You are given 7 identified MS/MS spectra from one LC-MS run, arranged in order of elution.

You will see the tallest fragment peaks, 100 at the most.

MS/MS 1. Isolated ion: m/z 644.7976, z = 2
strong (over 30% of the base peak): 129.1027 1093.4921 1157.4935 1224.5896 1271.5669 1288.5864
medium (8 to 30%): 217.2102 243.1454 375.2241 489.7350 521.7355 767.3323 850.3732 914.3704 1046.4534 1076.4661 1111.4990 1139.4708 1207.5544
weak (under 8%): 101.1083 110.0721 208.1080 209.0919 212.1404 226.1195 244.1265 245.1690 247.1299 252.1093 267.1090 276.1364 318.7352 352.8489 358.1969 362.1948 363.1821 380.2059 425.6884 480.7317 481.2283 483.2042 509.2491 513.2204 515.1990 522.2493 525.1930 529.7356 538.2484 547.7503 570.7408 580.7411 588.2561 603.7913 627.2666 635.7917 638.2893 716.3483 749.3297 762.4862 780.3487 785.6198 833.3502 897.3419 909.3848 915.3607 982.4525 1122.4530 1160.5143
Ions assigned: a1 = 101.11, immonium H = 110.07, b2-NH3 = 226.12, b2 = 243.15, y2 = 247.13, y3-NH3 = 358.20, b3-H2O = 362.19, b3-NH3 = 363.18, y3 = 375.22, b3 = 380.21, b4 = 509.25, b8-NH3^2 = 513.22, b8^2 = 521.74, int HEEE = 525.19, b9-NH3^2 = 570.74, y9^2 = 580.74, parent-H2O^2 = 635.79, b5 = 638.29, y6-CH4SO = 716.35, b6-H2O = 749.33, b6 = 767.33, y6 = 780.35, b7-CH4SO = 850.37, b7-NH3 = 897.34, y7 = 909.38, b7 = 914.37, y8-CH4SO = 982.45, y8 = 1046.45, b9-CH4SO = 1093.49, b9-H2O = 1139.47, b9 = 1157.49, parent = 1288.59
Matches:
#1 KNHEEEM[Oxidation]KDL 0.99

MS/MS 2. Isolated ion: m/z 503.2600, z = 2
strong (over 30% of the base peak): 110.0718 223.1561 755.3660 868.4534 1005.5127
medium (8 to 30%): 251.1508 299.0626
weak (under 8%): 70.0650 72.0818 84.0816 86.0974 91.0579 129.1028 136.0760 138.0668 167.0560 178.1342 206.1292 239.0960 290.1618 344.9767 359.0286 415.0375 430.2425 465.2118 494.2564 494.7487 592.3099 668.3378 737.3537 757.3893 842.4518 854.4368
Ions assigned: immonium V = 72.08, immonium L/I = 86.10, immonium H = 110.07, immonium Y = 136.08, a2 = 223.16, b2 = 251.15, int SSVR = 430.24, y4-NH3 = 465.21, parent-H2O^2 = 494.26, parent-NH3^2 = 494.75, y6 = 668.34, y7-H2O = 737.35, y7 = 755.37, y8 = 868.45, parent = 1005.51
Matches:
#1 HISSVRSGY 0.90

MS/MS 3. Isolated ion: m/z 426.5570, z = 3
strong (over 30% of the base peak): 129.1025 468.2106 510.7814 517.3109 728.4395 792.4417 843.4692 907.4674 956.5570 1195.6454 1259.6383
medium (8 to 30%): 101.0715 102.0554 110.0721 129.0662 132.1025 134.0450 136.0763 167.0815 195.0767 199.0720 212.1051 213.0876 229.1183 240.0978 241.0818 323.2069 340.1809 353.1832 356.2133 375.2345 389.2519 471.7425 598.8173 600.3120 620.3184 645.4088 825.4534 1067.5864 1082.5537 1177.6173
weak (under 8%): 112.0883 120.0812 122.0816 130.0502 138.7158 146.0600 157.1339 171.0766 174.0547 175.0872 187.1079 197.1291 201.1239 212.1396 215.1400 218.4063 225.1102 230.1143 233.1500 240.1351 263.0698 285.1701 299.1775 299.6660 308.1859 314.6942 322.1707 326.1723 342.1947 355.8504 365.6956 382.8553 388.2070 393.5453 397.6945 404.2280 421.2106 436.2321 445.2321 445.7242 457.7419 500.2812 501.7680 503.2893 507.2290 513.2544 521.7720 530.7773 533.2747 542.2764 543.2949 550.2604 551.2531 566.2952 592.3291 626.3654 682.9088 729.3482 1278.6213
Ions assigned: a1 = 101.07, immonium E = 102.06, immonium R-NH3 = 112.09, y1 = 132.10, y2-H2O = 215.14, a2 = 230.11, y2 = 233.15, b2-H2O = 240.10, b2-NH3 = 241.08, y5-NH3^2 = 314.69, y5^2 = 323.21, b3-H2O = 353.18, y6-NH3^2 = 388.21, y3 = 389.25, y7-H2O^2 = 445.23, y7-NH3^2 = 445.72, b4-H2O = 468.21, y4-NH3 = 500.28, y8^2 = 510.78, y4 = 517.31, y9-H2O^2 = 566.30, y5 = 645.41, y6-CH4SO = 728.44, y6 = 792.44, y7-CH4SO = 843.47, y7 = 907.47, y8-CH4SO = 956.56
Matches:
#1 QELDM[Oxidation]KQRTI 0.99

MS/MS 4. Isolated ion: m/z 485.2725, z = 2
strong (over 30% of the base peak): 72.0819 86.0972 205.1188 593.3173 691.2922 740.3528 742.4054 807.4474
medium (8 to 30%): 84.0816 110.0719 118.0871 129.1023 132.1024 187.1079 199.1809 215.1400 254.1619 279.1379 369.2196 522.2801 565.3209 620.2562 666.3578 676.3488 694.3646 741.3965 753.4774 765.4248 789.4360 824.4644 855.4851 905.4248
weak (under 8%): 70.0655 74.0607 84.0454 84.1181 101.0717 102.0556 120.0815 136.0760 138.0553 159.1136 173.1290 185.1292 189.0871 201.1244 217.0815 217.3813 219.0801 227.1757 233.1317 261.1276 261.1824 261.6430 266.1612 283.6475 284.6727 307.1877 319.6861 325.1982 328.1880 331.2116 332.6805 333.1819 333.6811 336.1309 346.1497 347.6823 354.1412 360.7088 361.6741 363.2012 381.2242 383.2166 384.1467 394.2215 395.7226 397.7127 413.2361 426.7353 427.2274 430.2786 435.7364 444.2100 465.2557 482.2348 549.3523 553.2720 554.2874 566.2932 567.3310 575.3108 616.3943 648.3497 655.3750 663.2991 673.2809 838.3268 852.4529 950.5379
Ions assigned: immonium V = 72.08, immonium E-H2O = 84.05, immonium K-NH3 = 84.08, immonium L/I = 86.10, immonium E = 102.06, immonium H = 110.07, y1 = 118.09, y2-H2O = 187.11, a2 = 189.09, y2 = 205.12, b2 = 217.08, b6^2 = 333.68, b3-H2O = 336.13, b3 = 354.14, b7^2 = 383.22, b8^2 = 426.74, b4 = 482.23, b5 = 553.27, y6 = 616.39, b6-H2O = 648.35, b6 = 666.36, b7 = 765.42, a8 = 824.46, b8 = 852.45
Matches:
#1 SEHKALVSV 0.99

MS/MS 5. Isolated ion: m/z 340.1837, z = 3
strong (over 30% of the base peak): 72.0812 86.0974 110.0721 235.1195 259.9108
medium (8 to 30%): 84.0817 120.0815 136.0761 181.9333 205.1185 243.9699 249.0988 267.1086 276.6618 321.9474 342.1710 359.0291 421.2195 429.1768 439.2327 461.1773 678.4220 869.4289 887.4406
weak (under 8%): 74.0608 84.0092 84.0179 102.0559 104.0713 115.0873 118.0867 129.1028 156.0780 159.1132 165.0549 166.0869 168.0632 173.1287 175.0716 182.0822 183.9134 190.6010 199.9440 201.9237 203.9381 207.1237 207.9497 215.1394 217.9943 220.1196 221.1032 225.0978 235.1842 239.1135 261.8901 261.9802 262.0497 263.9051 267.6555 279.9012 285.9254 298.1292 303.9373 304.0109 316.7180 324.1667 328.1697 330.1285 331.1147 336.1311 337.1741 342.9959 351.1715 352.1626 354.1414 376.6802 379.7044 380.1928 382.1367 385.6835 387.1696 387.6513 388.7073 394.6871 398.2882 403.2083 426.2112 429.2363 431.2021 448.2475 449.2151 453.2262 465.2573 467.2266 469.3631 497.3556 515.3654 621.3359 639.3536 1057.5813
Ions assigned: immonium V = 72.08, immonium L/I = 86.10, immonium E = 102.06, immonium H = 110.07, y1 = 118.09, b3^2 = 190.60, y2 = 205.12, int PH-CO = 207.12, a2 = 215.14, y4^2 = 220.12, int HS = 225.10, int PH = 235.12, int EH-CO = 239.11, int EH-H2O = 249.10, int EH = 267.11, y5-H2O^2 = 267.66, y5^2 = 276.66, y3-H2O = 324.17, int EHS-H2O = 336.13, int EHS = 354.14, y7-H2O^2 = 379.70, b3 = 380.19, y7^2 = 388.71, y4-H2O = 421.22, y4 = 439.23, b4-H2O = 449.22, y8^2 = 453.23, b4 = 467.23, y6-H2O = 621.34, y6 = 639.35, y8-H2O = 887.44
Matches:
#1 LEHSLPHSV 0.99

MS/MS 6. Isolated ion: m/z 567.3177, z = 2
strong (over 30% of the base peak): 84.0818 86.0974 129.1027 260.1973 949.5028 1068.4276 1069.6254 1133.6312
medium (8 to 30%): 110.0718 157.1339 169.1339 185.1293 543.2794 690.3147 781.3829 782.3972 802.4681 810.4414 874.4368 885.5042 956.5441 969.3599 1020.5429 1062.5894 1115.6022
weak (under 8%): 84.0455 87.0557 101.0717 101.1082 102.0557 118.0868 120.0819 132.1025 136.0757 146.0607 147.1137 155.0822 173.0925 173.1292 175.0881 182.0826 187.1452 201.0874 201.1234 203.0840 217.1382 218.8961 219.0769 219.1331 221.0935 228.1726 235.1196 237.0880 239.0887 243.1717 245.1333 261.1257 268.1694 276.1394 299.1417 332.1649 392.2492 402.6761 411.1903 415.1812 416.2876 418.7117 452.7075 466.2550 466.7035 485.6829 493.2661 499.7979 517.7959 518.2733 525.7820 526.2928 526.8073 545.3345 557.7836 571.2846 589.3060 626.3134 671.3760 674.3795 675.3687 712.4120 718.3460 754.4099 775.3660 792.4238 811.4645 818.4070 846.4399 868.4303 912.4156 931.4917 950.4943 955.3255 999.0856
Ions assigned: immonium E-H2O = 84.05, immonium K-NH3 = 84.08, immonium L/I = 86.10, immonium K = 101.11, immonium E = 102.06, y1 = 132.10, a2 = 157.13, b2 = 185.13, y2-NH3 = 243.17, y2 = 260.20, b3 = 332.16, int EEGV = 415.18, y4 = 416.29, y8-H2O^2 = 466.26, y5 = 545.33, b5 = 589.31, y6 = 674.38, b6 = 718.35, b7 = 775.37, y7 = 802.47, b8-CH4SO = 810.44, a8 = 846.44, b8 = 874.44, y8-CH4SO = 885.50, y8-H2O = 931.49, y8 = 949.50, y9 = 1062.59, parent = 1133.63
Matches:
#1 ALM[Oxidation]KEEGVKL 0.99

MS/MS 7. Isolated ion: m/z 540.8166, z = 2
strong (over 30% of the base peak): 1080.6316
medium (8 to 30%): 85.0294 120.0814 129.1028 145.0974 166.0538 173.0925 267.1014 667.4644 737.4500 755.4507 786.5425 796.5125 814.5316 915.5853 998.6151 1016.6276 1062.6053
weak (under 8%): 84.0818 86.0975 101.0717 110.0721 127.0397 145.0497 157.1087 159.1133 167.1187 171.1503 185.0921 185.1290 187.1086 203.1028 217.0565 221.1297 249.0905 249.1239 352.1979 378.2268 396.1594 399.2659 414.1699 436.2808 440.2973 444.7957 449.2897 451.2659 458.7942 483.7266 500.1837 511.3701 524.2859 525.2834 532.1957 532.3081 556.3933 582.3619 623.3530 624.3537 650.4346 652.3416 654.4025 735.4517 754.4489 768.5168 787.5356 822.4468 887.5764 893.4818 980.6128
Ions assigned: immonium K-NH3 = 84.08, immonium L/I = 86.10, immonium F = 120.08, y1 = 166.05, y2-CH4SO = 203.10, y2-H2O = 249.09, y2 = 267.10, y3-H2O = 396.16, y3 = 414.17, b4 = 440.30, b8-H2O^2 = 449.29, parent-NH3^2 = 532.31, b6-NH3 = 650.43, b6 = 667.46, b7 = 814.53, b8 = 915.59, parent = 1080.63
Matches:
#1 RLAVVKFTM[Oxidation] 0.99

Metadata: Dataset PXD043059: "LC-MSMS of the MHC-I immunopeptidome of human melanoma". organism=Homo sapiens. Tissue or cell lysis in CHAPS buffer, MHC I immunoprecipitation with W6/32 antibody beads, acid elution, C18 stage-tip peptide isolation; nanoLC-MS/MS on Orbitrap (Q Exactive HF / HF-X), positive mode, data-dependent acquisition. Recorded for this sample: extract: MHC class I immunoprecipitated peptides. No protease was used to prepare these peptides.